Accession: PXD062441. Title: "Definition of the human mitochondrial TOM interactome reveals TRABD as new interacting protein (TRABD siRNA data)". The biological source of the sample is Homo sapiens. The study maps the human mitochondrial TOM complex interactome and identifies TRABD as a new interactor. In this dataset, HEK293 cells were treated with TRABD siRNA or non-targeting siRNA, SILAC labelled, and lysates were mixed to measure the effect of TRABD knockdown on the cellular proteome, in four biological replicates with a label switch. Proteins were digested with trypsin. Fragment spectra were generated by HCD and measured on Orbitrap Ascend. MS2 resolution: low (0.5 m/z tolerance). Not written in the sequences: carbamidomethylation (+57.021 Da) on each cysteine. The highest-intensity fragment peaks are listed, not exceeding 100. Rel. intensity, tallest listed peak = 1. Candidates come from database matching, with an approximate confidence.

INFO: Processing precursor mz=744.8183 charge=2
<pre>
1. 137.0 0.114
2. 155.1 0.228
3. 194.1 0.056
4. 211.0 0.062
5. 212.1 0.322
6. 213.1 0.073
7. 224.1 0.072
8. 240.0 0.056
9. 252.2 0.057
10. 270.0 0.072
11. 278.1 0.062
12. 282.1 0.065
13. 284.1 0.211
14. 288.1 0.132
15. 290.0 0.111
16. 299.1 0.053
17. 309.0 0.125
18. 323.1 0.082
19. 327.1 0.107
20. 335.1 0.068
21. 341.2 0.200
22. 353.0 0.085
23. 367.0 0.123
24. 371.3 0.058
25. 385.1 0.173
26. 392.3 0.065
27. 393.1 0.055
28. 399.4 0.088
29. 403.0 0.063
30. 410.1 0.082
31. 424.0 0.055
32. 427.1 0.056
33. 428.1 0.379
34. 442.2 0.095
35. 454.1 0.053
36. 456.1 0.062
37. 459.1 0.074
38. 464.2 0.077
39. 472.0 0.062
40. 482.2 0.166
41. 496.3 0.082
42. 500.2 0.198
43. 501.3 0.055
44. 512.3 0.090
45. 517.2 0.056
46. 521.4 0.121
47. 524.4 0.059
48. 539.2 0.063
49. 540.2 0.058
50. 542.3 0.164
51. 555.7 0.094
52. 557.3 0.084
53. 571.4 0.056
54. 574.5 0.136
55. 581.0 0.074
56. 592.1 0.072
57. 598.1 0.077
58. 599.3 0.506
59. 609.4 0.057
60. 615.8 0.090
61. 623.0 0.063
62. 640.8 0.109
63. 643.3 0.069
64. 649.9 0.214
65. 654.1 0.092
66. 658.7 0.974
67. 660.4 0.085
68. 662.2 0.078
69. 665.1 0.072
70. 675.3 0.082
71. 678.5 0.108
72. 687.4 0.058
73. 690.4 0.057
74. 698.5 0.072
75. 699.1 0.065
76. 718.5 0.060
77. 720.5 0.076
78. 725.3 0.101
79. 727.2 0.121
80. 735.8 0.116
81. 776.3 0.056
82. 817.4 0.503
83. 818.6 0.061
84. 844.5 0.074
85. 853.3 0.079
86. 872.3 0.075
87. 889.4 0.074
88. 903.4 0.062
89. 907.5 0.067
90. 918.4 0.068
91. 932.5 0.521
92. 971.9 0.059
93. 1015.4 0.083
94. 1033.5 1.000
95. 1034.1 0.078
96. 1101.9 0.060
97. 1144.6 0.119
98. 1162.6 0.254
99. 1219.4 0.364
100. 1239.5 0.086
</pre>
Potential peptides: {"DGPGETDAFGNSEGK[Label:13C(6)15N(2)]": "high"}
PTMs: a heavy SILAC label on K15
Formula: C54[13C]6H89N15[15N]2O27
Bonds covered: 12 of 14
Protein match: Glutaminase kidney isoform, mitochondrial (GLS, O94925)
Position in protein: 107-121
Protein's organism: Homo sapiens
Annotated peaks: 137.0 = y1-H2O; 155.1 = b2-H2O or y1; 194.1 = y2-H2O; 212.1 = y2; 252.2 = b3-H2O; 299.1 = a4; 309.0 = b4-H2O; 323.1 = y3-H2O; 327.1 = b4; 341.2 = y3; 428.1 = y4; 456.1 = b5; 539.2 = b6-H2O; 542.3 = y5; 557.3 = b6; 599.3 = y6; 658.7 = y13^2; 678.5 = y14-H2O^2; 687.4 = y14^2; 725.3 = b8-H2O; 735.8 = prec-H2O^2; 817.4 = y8; 818.6 = y8+i; 872.3 = b9-H2O; 932.5 = y9; 1015.4 = y10-H2O; 1033.5 = y10; 1144.6 = y11-H2O; 1162.6 = y11; 1219.4 = y12